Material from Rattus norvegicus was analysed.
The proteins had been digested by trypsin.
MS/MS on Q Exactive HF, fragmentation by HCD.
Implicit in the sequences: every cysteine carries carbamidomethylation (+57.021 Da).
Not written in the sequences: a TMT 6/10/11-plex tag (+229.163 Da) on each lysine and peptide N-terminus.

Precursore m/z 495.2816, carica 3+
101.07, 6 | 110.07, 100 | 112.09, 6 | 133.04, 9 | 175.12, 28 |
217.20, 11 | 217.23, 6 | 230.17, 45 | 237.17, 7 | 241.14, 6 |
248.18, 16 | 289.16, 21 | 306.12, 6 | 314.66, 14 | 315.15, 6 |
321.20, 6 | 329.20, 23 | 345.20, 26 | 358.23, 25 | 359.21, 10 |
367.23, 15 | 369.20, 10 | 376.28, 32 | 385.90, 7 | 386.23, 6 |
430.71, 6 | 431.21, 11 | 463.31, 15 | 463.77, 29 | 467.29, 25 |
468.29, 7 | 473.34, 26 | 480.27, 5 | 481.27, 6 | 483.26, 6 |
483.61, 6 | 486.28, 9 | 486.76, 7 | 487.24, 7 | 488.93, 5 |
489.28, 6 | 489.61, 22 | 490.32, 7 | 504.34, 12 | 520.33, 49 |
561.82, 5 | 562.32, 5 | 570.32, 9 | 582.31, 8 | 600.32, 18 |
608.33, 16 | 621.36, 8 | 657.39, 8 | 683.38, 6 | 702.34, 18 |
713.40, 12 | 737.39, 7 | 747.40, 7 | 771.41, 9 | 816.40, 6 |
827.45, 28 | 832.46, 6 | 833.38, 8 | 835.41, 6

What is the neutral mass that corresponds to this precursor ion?
1482.823 Da; that is (m/z − 1.00728) times 3.

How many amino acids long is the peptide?
10 residues.

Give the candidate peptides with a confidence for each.
DPGTLNHGSK
Match probability: 99%

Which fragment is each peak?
{"H immonium": 110.07, "intact tag": 230.17, "y4 2+": 329.20, "b1": 345.20, "y1": 376.28, "y2": 463.31, "int. PGTLN": 483.26, "precursor-H2O 3+": 489.28, "precursor-NH3 3+": 489.61, "y3": 520.33, "y9-NH3 2+": 561.82, "y9-NH3 2+ isotope": 562.32, "y9 2+": 570.32, "b4-H2O": 582.31, "b4": 600.32, "y4": 657.39, "b5": 713.40, "b6": 827.45}